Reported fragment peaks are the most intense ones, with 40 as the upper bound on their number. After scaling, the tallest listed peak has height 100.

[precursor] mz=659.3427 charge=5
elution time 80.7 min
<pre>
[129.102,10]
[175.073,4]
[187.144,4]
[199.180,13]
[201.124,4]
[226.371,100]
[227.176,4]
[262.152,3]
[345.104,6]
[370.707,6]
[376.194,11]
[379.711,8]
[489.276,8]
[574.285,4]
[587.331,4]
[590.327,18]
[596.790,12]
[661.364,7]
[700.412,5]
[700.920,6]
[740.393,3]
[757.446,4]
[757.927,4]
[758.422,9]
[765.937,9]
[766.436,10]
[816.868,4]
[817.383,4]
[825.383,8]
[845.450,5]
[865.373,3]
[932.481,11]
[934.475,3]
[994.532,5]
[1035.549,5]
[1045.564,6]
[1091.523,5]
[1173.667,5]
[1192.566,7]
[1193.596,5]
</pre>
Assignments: 262.152: y2; 376.194: y3; 489.276: y4; 590.327: y5; 661.364: y6; 758.422: y7; 379.711: y7^2; 845.450: y8; 932.481: y9; 1045.564: y10; 1173.667: y11; 587.331: y11^2; 700.412: y13^2; 765.937: y14^2; 994.532: y18^2; 227.176: b2; 1091.523: b10; 1192.566: b11; 596.790: b11^2; 825.383: b15^2; 740.393: y7-H2O; 370.707: y7-H2O^2; 816.868: b15-NH3^2; 199.180: a2; 175.073: internal SS; 201.124: internal LS; 345.104: internal DND; 700.920: y13^2+i; 766.436: y14^2+i
Leading candidate: IITHPN[Ammonia-loss]FNGNTLDNDIMLIKLSSPATLNSR
ID confidence: 0.25
Also possible: IITHPNFN[Ammonia-loss]GNTLDNDIMLIKLSSPATLNSR (prob. 0.25); IITHPNFNGN[Ammonia-loss]TLDNDIMLIKLSSPATLNSR (prob. 0.25)
Neutral mass: 3291.677 Da

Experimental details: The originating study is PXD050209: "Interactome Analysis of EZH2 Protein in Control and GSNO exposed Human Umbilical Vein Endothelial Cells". Sample origin: Homo sapiens. Sample details: strain: HUVEC; material: endothelial cell lysate; extract: EZH2 immunoprecipitate. Proteolysis: trypsin. Acquired on Orbitrap Exploris 240 with HCD.